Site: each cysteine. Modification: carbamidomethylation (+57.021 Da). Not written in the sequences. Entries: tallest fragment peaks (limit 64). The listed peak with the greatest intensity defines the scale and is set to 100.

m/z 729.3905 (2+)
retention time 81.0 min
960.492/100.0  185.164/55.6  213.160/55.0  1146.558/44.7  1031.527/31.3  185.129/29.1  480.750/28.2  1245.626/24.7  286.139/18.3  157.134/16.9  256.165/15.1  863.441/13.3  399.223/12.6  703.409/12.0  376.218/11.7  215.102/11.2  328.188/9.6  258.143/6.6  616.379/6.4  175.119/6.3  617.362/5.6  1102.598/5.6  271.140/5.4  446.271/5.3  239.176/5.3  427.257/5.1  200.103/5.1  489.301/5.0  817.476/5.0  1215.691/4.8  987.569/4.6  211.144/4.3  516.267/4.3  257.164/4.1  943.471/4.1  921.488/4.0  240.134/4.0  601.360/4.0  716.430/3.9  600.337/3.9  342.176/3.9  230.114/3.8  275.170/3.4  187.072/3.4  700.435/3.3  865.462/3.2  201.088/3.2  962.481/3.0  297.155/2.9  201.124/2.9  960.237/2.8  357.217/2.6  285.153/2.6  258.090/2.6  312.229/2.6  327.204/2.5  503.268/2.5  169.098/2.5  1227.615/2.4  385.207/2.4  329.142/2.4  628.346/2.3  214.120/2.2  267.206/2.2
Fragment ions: 175.119 = y(1) | 446.271 = y(4) | 616.379 = y(6) | 703.409 = y(7) | 863.441 = y(8) | 960.492 = y(9) | 480.750 = y(9)++ | 1031.527 = y(10) | 516.267 = y(10)++ | 1146.558 = y(11) | 1245.626 = y(12) | 213.160 = b(2) | 312.229 = b(3) | 427.257 = b(4) | 943.471 = y(9)-NH3 | 1227.615 = y(12)-H2O | 185.164 = a(2) | 169.098 = internal AP | 187.072 = internal DA | 215.102 = internal VD | 240.134 = internal SGL-H2O | 258.090 = internal PC | 258.143 = internal SGL | 286.139 = internal VDA | 328.188 = internal LVD | 399.223 = internal LVDA
Plausible peptides:
1. VLVDAPCSGLGTLR (confidence 99%)
Chemical formula: C62H108N18O20S | Theoretical neutral mass: 1456.7708 Da | Matched intensity: 71% | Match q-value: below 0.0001 | Protein's organism: Cupriavidus metallidurans | Neutral mass: 1456.766 Da

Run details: Sample origin: Cupriavidus metallidurans CH34. Sample details: medium: Tris-buffered mineral salt medium with sodium gluconate. Proteins were proteolysed with trypsin. Spectra from Orbitrap Exploris 480, fragmentation method HCD.